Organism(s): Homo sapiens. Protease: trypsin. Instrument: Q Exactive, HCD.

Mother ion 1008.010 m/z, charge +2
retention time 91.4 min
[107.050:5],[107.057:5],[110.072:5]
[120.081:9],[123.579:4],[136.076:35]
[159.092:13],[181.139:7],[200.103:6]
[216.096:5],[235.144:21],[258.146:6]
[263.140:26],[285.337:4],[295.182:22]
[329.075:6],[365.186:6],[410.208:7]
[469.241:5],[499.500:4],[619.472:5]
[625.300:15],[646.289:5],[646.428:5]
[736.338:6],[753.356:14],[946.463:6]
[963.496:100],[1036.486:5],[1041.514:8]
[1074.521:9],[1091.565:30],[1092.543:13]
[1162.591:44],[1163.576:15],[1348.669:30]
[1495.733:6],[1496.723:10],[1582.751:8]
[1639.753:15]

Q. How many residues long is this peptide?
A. Its length is 17 residues.

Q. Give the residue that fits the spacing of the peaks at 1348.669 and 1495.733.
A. Gap of 147.064 observed, consistent with residue mass 147.068 for phenylalanine (F).

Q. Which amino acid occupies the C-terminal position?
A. That is arginine (R).

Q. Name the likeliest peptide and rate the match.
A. {"VYIGSFWAQPLQNTDNR(+6.02)": 0.99}

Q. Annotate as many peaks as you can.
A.
- immonium F, 120.081
- immonium Y, 136.076
- immonium W, 159.092
- y1, 181.139
- internal AQ, 200.103
- internal NT, 216.096
- a2, 235.144
- internal IGS, 258.146
- b2, 263.140
- y2, 295.182
- y3, 410.208
- y5, 625.300
- y6-NH3, 736.338
- y6, 753.356
- y8-NH3, 946.463
- y8, 963.496
- y9-NH3, 1074.521
- y9, 1091.565
- y10, 1162.591
- y11, 1348.669
- y12, 1495.733
- y12 13C, 1496.723